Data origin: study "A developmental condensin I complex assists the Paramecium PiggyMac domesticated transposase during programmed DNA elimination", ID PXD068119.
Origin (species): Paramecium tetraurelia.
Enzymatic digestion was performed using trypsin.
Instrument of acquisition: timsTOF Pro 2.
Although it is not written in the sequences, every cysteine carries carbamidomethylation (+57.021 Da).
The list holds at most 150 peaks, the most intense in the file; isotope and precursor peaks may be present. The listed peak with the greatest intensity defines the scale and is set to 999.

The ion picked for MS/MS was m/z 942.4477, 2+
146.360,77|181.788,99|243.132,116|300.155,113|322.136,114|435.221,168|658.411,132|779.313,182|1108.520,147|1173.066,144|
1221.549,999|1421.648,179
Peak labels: y11 1221.55, y13 1421.65, b2 243.13, b3 300.16
Proposed peptide: LEGYTVNTDESDQTLAK [high, 90%]
Modified residues: none | Theoretical neutral mass: 1882.8796 Da | Precursor error: +0.7 ppm | Intensity explained: 57% | Cleavages seen: 4 of 16 | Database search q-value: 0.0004 | Stretches of unproven order: L1-E2, T5-V6, N7-K17